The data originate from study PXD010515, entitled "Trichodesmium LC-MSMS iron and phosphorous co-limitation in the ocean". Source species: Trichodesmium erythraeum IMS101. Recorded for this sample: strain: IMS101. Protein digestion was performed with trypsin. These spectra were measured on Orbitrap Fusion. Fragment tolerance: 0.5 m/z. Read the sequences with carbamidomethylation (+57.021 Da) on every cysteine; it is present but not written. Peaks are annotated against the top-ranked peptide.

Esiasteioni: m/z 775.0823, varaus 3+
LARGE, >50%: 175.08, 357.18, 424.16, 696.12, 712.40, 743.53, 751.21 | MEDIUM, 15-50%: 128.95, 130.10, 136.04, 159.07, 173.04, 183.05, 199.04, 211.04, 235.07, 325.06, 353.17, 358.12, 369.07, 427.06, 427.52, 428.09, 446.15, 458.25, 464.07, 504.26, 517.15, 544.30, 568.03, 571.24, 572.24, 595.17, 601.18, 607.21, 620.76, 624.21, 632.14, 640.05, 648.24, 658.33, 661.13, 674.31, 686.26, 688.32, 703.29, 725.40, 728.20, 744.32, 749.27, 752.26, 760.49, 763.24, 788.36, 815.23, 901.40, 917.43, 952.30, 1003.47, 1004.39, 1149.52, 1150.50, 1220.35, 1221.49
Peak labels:
357.18 → y3 +PIK
458.25 → y4 +T
571.24 → y5 +L
658.33 → y6 +S
901.40 → y8 +QD
1149.52 → y10 +FT
751.21 → b7
661.13 → b13++
1004.39 → b10 or y19++
752.26 → b7 isotope
1150.50 → y10 isotope
ID: NSNQPPLPVGVAFTQDSLTPIK (confidence 0.90)
Mods: none; Molecular formula: C104H167N27O33; Calculated monoisotopic mass: 2322.2220 Da; Precursor error: +1.3 ppm; Cleavages seen: 8 of 21; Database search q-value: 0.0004; Organism: Trichodesmium erythraeum; Measured neutral mass: 2322.225 Da